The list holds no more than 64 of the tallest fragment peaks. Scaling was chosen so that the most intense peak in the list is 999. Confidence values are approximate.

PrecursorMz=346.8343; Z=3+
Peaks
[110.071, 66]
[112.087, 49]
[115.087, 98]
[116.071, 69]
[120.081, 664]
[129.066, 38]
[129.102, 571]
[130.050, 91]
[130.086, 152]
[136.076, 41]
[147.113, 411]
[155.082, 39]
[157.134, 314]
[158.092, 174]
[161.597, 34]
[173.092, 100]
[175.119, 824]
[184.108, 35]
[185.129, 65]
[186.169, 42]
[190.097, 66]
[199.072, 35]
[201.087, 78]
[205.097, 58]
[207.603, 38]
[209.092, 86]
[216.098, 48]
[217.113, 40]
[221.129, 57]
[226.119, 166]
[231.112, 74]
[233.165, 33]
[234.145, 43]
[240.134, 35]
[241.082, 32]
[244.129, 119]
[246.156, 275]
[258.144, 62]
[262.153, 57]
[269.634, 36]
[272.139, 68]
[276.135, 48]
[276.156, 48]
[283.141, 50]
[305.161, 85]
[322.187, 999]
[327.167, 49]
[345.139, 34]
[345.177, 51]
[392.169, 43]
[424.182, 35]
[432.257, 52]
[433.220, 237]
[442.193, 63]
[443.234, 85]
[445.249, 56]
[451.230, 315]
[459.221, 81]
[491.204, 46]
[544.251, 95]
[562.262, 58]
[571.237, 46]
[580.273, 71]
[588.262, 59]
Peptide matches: {"N(+0.98)KTNEEFR": "98%"}
Formula: C43H67N13O17
Calculated monoisotopic mass: 1037.4778 Da
Precursor mass error: +3.2 ppm
Matched intensity: 54%
Backbone bonds with an ion: 6 of 7
Taxon: Homo sapiens
Interpreted peaks:
  112.09 imm. R-NH3
  120.08 imm. F
  158.09 y(1)-NH3
  161.60 y(2)^2+
  173.09 b(3)^2+
  175.12 y(1)
  216.10 internal-TN
  217.11 y(3)-H2O^2+
  226.12 y(3)^2+
  244.13 b(2)
  305.16 y(2)-NH3
  322.19 y(2)
  327.17 b(3)-H2O
  345.14 internal-TNE
  345.18 b(3)
  433.22 y(3)-H2O
  442.19 b(4)-NH3
  451.23 y(3)
  459.22 b(4)
  562.26 y(4)-H2O
  571.24 b(5)-NH3
  580.27 y(4)
  588.26 b(5)

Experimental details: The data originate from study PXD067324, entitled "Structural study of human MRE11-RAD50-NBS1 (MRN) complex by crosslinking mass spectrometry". The sample material stems from Homo sapiens. Conditions of this sample: material: purified recombinant MRN complex with ATM and DNA; strain: Expi293F (expression host); treatment: BS3 crosslinking with 80 bp dsDNA, ATP and ATM; extract: in-gel trypsin digest. For digestion, trypsin was used. The spectra were recorded on Orbitrap Exploris 480. Fragment m/z values are singly charged equivalents where a charge could be assigned, and as recorded otherwise.